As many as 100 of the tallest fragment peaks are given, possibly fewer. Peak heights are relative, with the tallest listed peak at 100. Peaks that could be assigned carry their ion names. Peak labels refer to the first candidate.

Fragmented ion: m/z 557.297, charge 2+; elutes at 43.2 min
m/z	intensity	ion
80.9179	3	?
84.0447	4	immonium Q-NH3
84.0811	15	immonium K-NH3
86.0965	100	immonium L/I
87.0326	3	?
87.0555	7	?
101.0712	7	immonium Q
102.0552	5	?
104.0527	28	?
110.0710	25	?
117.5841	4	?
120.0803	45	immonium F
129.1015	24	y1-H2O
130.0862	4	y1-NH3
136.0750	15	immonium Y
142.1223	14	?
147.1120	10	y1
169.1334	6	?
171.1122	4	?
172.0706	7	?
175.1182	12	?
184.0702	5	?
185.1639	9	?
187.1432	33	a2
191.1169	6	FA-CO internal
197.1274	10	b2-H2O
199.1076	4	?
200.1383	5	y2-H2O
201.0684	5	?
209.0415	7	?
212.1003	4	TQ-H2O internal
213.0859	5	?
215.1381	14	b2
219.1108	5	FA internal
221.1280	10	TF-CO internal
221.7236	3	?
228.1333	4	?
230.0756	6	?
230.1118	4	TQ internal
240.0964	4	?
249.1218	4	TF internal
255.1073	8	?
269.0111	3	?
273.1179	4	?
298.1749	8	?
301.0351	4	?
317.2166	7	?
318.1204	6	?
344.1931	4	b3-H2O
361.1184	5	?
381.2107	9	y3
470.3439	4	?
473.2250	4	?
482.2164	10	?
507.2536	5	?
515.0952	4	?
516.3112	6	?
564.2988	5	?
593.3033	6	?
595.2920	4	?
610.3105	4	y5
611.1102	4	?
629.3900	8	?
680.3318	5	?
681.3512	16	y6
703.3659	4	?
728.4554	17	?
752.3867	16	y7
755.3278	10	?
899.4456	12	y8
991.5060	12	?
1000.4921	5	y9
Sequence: ITFAATQYAK
Assignment confidence: almost certain
Modifications: none
Formula: C52H80N12O15
Monoisotopic mass: 1112.5866 Da
Species: Nitrospira moscoviensis
Measured neutral mass: 1112.579 Da
Order not shown by the fragments: T6-Q7, Y8-A9

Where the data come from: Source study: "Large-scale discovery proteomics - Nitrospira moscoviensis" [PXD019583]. The sample was prepared from Nitrospira moscoviensis. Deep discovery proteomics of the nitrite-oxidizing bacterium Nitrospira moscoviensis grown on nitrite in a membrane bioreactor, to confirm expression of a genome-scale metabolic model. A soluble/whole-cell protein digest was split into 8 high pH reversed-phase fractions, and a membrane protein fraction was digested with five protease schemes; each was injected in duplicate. Sample conditions: run type: fraction series; strain: M-1; genome: NZ_CP011801.1; material: cells; medium: NOB mineral salts medium with nitrite; setting: membrane bioreactor, steady state; extract: soluble protein fraction, high pH reversed-phase fractionated; fraction: high pH fraction 4. The digestion used trypsin. Analysis was carried out on Q Exactive.